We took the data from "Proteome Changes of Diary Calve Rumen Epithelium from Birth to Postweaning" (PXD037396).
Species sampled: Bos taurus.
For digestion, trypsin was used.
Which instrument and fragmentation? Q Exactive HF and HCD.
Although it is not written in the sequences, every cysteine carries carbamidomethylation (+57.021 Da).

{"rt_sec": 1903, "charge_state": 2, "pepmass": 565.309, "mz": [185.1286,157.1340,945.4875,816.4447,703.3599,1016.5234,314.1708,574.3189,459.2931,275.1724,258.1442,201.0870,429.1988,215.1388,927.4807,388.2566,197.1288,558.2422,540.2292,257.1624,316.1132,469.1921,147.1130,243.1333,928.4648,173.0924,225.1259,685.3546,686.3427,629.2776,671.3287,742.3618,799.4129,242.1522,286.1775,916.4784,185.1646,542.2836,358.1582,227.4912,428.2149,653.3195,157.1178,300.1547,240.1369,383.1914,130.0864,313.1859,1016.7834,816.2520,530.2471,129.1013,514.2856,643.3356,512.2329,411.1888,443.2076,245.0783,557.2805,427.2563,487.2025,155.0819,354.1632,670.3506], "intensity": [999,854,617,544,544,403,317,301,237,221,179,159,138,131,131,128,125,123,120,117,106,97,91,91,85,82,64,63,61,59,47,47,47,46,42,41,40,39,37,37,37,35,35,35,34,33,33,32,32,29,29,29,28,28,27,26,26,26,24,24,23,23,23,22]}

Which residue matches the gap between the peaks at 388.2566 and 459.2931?
The spacing comes out at 71.0365. That corresponds to alanine (A), residue mass 71.0371.

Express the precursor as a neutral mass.
1128.603 Da. Working: subtract the proton mass 1.00728 from the m/z, then multiply by 2.

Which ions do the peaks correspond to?
| m/z | ion |
|---|---|
| 129.1013 | y1-H2O |
| 130.0864 | y1-NH3 |
| 147.1130 | y1 |
| 157.1340 | a2 |
| 173.0924 | internal-AE-CO |
| 185.1286 | b2 |
| 201.0870 | internal-AE |
| 215.1388 | internal-EL-CO |
| 242.1522 | internal-LQ |
| 243.1333 | internal-EL |
| 245.0783 | internal-ED |
| 257.1624 | y2-H2O |
| 258.1442 | y2-NH3 |
| 275.1724 | y2 |
| 286.1775 | a3 |
| 300.1547 | internal-DAL |
| 313.1859 | internal-ALQ |
| 314.1708 | b3 |
| 316.1132 | internal-EDA |
| 358.1582 | internal-LED |
| 388.2566 | y3 |
| 427.2563 | b4 |
| 428.2149 | internal-DALQ |
| 429.1988 | internal-LEDA |
| 459.2931 | y4 |
| 487.2025 | internal-ELED |
| 574.3189 | y5 |
| 653.3195 | b6-H2O |
| 671.3287 | b6 |
| 685.3546 | y6-H2O |
| 686.3427 | y6-NH3 |
| 703.3599 | y6 |
| 742.3618 | b7 |
| 799.4129 | y7-NH3 |
| 816.4447 | y7 |
| 927.4807 | y8-H2O |
| 928.4648 | y8-NH3 |
| 945.4875 | y8 |
| 1016.5234 | y9 |

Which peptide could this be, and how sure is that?
1. LAELEDALQK	99%

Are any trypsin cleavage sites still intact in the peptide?
None were missed.